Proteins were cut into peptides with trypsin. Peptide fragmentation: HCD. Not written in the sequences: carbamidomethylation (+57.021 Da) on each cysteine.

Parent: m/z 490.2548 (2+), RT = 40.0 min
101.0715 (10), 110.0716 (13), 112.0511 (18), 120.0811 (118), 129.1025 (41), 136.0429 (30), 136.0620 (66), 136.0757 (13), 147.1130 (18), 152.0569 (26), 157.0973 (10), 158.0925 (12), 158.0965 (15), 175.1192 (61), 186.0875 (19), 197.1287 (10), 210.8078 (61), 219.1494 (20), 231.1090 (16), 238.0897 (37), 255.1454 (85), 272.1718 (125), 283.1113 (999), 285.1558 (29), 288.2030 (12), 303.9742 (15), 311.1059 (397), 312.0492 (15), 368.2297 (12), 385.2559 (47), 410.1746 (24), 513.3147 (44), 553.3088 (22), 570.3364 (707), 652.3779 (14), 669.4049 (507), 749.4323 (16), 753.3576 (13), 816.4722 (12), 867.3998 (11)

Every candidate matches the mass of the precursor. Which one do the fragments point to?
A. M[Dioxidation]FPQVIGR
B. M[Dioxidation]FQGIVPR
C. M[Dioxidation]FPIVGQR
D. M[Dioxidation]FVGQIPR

It's D: M[Dioxidation]FVGQIPR.

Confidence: 90%
Marked peaks:
101.07 → Q immonium
120.08 → F immonium
129.10 → int(VG-28)
136.04 → a1
157.10 → int(VG)
158.09 → y1-17
175.12 → y1
186.09 → int(GQ)
255.15 → y2-17
272.17 → y2
283.11 → a2
285.16 → int(VGQ)
311.11 → b2
368.23 → y3-17
385.26 → y3
410.17 → b3
513.31 → y4
553.31 → y5-17
570.34 → y5
652.38 → y6-17
669.40 → y6
816.47 → y7